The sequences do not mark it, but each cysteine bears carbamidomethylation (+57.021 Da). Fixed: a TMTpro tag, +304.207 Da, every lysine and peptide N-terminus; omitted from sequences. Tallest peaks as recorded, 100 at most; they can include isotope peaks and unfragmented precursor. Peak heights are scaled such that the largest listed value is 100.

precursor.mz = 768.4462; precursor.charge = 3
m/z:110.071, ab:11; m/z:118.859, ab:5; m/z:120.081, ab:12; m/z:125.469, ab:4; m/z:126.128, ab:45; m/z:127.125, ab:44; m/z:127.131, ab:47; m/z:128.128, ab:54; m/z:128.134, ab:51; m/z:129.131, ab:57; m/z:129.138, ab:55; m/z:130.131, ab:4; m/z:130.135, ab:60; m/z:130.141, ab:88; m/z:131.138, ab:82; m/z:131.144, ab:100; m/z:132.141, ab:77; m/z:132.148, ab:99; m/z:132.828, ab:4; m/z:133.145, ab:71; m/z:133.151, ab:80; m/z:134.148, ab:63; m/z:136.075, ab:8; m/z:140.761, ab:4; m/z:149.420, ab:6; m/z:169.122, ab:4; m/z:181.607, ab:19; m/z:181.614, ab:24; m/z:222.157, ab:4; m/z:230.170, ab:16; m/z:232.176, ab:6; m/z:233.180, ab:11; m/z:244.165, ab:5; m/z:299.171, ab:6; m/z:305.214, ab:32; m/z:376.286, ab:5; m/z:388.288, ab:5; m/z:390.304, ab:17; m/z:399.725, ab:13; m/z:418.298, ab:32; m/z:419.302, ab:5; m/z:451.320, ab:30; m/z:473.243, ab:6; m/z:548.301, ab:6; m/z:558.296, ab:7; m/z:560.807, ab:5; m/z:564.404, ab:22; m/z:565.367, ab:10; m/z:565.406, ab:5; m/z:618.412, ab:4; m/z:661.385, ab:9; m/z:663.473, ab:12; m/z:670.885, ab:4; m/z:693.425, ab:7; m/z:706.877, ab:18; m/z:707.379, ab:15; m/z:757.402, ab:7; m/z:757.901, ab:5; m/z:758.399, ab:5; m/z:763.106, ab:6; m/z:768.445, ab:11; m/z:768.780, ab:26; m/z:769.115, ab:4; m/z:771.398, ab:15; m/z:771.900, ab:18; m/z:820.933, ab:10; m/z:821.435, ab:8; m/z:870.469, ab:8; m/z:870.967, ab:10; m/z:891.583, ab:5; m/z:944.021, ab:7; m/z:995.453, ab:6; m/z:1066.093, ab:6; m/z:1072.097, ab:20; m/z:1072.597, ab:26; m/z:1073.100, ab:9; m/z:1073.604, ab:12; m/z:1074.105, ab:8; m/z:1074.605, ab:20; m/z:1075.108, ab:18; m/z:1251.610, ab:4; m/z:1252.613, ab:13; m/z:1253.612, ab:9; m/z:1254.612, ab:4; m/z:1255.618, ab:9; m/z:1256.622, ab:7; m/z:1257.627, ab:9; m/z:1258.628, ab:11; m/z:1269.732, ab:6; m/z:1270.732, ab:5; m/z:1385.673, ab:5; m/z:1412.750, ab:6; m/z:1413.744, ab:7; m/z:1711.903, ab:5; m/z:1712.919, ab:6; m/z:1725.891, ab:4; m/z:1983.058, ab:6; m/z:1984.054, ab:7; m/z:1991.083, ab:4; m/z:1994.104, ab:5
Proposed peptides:
- IFQNLNGALDEVVLK and a sodium ion in place of a proton (+21.982 Da), position not fixed by the fragments	highly likely
Species: Homo sapiens
Precursor neutral mass: 2302.317 Da
Assigned peaks:
mz,ion
131.144,reporter
132.148,reporter
130.141,reporter
131.138,reporter
133.151,reporter
132.141,reporter
133.145,reporter
134.148,reporter
130.135,reporter
129.131,reporter
129.138,reporter
128.128,reporter
128.134,reporter
127.131,reporter
126.128,reporter
127.125,reporter
418.298,b1+
305.214,intact tag
451.320,y1+
768.780,precursor+++ isotope
564.404,y2+
390.304,a1+
663.473,y3+
120.081,imm F
768.445,precursor+++
565.367,b2+
693.425,b3+
1413.744,b10+ isotope
1412.750,b10+
1269.732,y9+
419.302,b1+ isotope
891.583,y5+
1270.732,y9+ isotope
565.406,y2+ isotope
130.131,reporter
769.115,precursor+++ 2nd isotope

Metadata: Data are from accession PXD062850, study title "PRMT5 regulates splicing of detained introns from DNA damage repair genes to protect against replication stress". The sample originates from Homo sapiens. Enzymatic digestion was performed using trypsin. Note that the data were acquired on Orbitrap Eclipse with HCD fragmentation.